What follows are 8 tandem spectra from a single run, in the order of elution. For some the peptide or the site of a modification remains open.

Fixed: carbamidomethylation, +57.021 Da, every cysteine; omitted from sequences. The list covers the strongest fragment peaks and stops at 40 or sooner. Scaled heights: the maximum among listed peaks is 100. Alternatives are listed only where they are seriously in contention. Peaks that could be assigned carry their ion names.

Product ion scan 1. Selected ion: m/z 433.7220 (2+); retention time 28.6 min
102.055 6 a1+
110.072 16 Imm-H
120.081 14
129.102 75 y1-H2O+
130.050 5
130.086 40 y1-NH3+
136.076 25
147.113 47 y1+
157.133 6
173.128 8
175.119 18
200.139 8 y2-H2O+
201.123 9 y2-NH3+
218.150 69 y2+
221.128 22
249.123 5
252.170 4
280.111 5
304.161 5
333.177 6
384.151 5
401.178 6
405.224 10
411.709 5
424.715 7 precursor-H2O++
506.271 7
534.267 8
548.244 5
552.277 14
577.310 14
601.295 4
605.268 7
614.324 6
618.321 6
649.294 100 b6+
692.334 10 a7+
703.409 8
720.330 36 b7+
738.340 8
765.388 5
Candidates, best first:
#1 EGVPHEAK 0.65
Precursor neutral mass: 865.429 Da

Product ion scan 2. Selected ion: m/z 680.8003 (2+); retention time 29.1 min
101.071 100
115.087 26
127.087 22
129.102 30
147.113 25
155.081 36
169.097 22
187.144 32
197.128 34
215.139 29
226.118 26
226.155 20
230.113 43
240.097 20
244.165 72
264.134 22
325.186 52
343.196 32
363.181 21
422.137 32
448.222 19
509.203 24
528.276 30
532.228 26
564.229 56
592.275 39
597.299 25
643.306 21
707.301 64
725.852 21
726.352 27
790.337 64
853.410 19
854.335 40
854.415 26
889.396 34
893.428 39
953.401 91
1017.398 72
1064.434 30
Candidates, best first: no reliable match
Precursor neutral mass: 1359.586 Da

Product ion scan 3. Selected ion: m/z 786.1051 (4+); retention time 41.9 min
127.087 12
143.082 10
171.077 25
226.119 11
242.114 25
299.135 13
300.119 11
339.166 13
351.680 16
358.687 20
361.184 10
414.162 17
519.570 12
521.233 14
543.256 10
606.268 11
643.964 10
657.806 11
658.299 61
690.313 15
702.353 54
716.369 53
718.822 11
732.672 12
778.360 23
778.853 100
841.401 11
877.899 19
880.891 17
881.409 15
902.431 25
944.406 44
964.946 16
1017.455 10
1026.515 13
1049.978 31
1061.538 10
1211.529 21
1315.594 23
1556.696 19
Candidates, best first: no confident match
Precursor neutral mass: 3140.391 Da

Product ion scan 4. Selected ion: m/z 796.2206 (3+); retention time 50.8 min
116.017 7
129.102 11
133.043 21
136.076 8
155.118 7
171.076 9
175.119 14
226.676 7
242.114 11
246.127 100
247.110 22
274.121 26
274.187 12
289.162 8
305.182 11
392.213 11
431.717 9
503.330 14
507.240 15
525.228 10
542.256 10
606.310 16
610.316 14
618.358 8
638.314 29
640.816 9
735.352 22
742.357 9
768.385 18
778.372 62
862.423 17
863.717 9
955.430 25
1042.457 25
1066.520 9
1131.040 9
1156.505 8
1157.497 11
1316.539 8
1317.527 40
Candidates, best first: no confident match
Precursor neutral mass: 2385.640 Da

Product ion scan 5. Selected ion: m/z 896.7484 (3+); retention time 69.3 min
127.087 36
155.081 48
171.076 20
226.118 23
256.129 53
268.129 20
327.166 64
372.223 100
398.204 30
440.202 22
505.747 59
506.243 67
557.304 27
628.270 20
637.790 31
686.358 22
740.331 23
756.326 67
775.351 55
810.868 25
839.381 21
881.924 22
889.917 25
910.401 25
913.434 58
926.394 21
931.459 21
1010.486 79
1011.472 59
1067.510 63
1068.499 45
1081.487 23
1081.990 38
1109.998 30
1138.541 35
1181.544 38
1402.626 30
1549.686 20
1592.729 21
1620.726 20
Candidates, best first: no confident match
Precursor neutral mass: 2687.223 Da

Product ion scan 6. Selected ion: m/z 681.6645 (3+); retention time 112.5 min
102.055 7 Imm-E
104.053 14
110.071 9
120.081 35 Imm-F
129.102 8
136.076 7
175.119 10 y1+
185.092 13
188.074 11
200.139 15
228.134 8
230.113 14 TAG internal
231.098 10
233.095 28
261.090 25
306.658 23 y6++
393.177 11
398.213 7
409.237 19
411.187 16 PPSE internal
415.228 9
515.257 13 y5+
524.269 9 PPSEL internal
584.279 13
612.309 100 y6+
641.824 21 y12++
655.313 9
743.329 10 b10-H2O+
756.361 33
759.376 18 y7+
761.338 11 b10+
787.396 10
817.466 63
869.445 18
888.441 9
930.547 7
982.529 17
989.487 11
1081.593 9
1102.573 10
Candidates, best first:
#1 SAGSASTAGAPPSELFPGPGER 0.60
Precursor neutral mass: 2041.972 Da

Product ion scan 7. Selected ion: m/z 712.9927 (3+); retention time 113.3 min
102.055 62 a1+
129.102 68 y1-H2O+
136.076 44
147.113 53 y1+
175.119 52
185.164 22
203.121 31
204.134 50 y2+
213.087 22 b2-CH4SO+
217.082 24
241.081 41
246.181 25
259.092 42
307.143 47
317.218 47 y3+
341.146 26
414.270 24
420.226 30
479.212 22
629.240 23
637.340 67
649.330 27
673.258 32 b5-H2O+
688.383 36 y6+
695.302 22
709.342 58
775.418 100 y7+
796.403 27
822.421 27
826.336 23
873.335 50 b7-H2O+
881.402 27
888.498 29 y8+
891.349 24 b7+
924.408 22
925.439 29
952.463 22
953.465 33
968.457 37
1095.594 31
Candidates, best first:
#1 EM(ox)EREAEENDLSEEILGK 0.90
Formula: C86H141N23O38S
Precursor error: +1.6 ppm
Precursor neutral mass: 2135.956 Da

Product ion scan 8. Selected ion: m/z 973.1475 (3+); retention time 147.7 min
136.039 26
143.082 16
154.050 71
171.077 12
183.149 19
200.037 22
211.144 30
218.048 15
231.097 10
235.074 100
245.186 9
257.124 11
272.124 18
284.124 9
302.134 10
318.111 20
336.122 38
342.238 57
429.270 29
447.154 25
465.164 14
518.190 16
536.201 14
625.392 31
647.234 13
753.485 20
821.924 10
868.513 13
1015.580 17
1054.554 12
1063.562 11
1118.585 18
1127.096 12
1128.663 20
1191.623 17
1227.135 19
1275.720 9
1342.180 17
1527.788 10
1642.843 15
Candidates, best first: unassigned
Precursor neutral mass: 2916.421 Da

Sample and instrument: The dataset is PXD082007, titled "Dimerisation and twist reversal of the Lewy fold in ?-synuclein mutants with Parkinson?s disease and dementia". This one is from Homo sapiens. Experimental condition: material: brain; extract: sarkosyl-insoluble fraction; clinical group: Parkinson's disease; method: label-free LC-MS/MS, Q Exactive Plus. enzyme=trypsin. Dissociation method: HCD.